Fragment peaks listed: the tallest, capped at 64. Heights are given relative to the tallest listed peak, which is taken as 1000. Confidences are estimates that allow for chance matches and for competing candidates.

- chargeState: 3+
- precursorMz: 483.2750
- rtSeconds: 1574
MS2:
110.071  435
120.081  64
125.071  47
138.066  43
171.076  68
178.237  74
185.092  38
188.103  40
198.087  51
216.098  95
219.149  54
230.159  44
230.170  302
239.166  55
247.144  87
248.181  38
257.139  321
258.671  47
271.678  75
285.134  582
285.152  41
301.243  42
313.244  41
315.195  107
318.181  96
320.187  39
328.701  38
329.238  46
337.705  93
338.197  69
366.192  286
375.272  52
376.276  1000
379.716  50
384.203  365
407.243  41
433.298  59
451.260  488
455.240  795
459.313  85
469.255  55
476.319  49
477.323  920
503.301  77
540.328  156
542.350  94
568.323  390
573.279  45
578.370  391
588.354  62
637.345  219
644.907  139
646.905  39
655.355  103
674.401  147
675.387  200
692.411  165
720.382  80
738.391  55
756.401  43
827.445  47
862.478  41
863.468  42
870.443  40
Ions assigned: 376.276: y1 +K[+229.1629]; 477.323: y2 +T; 239.166: y2(2+); 578.370: y3 +T; 692.411: y4 +N; 285.134: b2 +HF; 384.203: b3 +V; 455.240: b4 +A; 568.323: b5 +L; 655.355: b6 +S; 756.401: b7 +T; 870.443: b8 +N; 459.313: y2-H2O; 230.159: y2-H2O(2+); 674.401: y4-H2O; 675.387: y4-NH3; 337.705: y4-H2O(2+); 338.197: y4-NH3(2+); 862.478: y6-H2O; 863.468: y6-NH3; 366.192: b3-H2O; 637.345: b6-H2O; 738.391: b7-H2O; 257.139: a2; 540.328: a5; 188.103: TN-CO internal; 198.087: TN-H2O internal; 216.098: TN internal; 219.149: FV-CO internal; 247.144: FV internal; 318.181: FVA internal; 110.071: immonium H; 120.081: immonium F; 230.170: cleaved tag
Peptide: HFVALSTNTTK[+229.1629] (almost certain)
Elemental formula: C62[13C]4H107N16[15N]O19; Calculated mass: 1446.8034 Da; Explained intensity: 78%; Cleavages seen: 9 of 10; Taxon: Felis catus; Neutral mass: 1446.803 Da

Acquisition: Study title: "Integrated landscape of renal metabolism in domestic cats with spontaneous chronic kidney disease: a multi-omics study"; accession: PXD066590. organism=Felis catus. Experimental condition: material: kidney medulla. The digesting enzyme was trypsin. Acquisition was done on Orbitrap Fusion Lumos.